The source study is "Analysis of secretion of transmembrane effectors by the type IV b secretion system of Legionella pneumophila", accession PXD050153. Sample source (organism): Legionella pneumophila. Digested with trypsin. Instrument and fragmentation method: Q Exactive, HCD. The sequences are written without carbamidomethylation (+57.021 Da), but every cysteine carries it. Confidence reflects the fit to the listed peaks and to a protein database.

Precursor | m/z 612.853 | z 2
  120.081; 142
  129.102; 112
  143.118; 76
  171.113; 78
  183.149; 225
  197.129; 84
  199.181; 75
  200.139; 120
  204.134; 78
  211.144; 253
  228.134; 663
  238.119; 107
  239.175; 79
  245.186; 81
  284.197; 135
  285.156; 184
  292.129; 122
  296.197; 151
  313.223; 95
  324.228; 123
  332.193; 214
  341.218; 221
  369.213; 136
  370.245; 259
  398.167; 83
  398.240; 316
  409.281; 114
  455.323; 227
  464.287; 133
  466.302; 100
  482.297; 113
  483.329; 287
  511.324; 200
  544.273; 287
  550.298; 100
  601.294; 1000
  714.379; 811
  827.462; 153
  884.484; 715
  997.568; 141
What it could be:
1. GGILGIIGPN(deam)GAGK, probability 0.98
PTMs: deamidation on N10
Calculated mass: 1223.6874 Da
Bonds covered: 8 of 13
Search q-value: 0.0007
Order not fixed by the main ion series: G1-I3, P9-N10, G11-A12, G13-K14
Assigned peaks: 601.294 y7, 714.379 y8, 884.484 y10, 228.134 b3, 398.240 b5, 544.273 y6, 483.329 a6, 370.245 a5, 341.218 b4, 332.193 y4, 511.324 b6, 827.462 y9, 997.568 y11, 284.197 internal-GIL, 200.139 a3, 129.102 y1-H2O, 313.223 a4, 398.167 internal-PN(deam)GAG, 171.113 internal-GI, 204.134 y2, 143.118 internal-GI-CO